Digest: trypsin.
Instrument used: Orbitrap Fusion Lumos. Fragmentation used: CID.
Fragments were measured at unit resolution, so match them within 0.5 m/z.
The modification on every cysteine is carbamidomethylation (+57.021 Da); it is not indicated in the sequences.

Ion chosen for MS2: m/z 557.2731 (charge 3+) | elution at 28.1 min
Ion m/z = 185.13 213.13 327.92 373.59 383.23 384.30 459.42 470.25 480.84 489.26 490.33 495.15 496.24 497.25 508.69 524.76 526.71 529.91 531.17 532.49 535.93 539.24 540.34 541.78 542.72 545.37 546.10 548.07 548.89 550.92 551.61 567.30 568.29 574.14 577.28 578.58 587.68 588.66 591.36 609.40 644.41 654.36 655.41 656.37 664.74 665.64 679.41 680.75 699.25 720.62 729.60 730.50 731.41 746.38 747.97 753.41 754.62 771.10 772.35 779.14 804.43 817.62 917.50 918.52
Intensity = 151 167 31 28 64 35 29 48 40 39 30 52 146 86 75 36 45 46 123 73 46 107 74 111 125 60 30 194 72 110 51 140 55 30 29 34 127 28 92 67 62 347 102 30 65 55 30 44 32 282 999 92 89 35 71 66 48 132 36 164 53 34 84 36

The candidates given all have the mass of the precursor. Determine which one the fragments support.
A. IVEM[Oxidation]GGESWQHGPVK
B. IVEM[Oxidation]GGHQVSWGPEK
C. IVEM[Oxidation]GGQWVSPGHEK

IVEM[Oxidation]GGQWVSPGHEK, labeled C.

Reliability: 0.99
Ion assignments: 729.60 -> y13^2, 654.36 -> y6, 213.13 -> b2, 779.14 -> y14^2, 185.13 -> a2, 567.30 -> y5, 655.41 -> y6+i, 591.36 -> y11^2, 917.50 -> b8, 753.41 -> y7, 568.29 -> y5+i, 489.26 -> b4, 918.52 -> b8+i